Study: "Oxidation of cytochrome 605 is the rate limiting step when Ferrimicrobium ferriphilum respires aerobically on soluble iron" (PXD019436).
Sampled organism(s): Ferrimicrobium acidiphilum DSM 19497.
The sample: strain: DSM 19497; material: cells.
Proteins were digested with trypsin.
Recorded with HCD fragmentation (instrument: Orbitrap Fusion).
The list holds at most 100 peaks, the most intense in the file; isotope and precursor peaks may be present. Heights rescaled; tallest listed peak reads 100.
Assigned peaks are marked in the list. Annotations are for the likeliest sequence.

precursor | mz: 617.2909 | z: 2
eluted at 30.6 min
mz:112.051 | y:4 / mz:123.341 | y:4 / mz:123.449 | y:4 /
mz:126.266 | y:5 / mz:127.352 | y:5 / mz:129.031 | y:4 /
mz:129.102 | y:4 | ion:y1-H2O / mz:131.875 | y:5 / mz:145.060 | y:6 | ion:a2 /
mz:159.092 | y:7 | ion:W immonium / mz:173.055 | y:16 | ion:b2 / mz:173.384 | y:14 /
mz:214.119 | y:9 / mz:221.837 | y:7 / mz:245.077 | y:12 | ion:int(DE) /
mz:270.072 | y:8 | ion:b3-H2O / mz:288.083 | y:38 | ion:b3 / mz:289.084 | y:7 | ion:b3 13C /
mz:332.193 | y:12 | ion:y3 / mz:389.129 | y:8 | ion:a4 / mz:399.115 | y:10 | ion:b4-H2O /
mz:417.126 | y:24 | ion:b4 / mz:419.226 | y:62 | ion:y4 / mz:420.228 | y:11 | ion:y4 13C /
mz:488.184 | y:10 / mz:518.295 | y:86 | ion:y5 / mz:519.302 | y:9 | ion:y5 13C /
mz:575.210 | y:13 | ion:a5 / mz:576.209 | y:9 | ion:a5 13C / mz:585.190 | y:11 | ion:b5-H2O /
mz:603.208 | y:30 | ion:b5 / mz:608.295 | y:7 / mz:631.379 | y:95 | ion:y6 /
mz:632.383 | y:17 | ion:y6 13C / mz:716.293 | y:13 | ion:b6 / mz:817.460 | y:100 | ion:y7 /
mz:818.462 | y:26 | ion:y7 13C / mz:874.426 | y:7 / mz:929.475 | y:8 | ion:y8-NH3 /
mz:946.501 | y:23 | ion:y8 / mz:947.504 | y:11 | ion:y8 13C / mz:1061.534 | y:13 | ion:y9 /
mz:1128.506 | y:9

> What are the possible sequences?
DGDEWIVSGQK (0.99)

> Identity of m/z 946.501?
mz=946.501; ion=y8; description=the last 8 residues (EWIVSGQK), charge 1+

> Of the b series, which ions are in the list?
b2, b3, b4, b5 and b6.

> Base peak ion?
At m/z 817.460 the ion is y7, which denotes the last 7 residues (WIVSGQK), charge 1+.

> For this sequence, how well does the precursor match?
Calculation gives m/z 617.2909, hence an error of -0.1 ppm.